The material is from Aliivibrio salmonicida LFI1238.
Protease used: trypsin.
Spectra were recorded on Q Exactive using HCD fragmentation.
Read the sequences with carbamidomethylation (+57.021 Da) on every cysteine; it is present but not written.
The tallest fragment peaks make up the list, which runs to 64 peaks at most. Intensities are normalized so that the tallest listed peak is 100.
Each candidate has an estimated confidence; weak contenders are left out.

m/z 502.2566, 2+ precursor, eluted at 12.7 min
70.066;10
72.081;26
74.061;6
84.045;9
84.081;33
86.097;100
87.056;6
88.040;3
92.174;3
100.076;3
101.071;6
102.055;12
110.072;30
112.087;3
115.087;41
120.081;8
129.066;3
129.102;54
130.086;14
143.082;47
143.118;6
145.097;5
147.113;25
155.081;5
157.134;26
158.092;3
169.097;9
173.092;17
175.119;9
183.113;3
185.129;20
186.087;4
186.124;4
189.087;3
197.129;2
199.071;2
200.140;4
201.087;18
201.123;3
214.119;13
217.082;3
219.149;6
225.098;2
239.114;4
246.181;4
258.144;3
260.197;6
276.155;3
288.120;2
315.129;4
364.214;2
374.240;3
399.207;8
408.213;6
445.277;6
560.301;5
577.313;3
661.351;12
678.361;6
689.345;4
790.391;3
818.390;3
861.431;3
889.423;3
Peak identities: 147.113 = y1+; 260.197 = y2+; 374.240 = y3+; 445.277 = y4+; 661.351 = y6+; 790.391 = y7+; 861.431 = y8+; 143.082 = b2+; 214.119 = b3+; 129.102 = y1-H2O+; 130.086 = y1-NH3+; 115.087 = a2+; 186.124 = a3+; 288.120 = AES internal; 315.129 = EAN internal; 84.045 = immonium E-H2O; 84.081 = immonium K-NH3; 86.097 = immonium L/I; 87.056 = immonium N; 102.055 = immonium E
Best hit: AAAESEANIK
ID confidence: 0.99
Could also be: none in contention
Mods: none
From protein: Peptidyl-prolyl cis-trans isomerase (fkpA, B6EPR0)
Residues: 125-134
Protein's organism: Aliivibrio salmonicida
Neutral mass: 1002.499 Da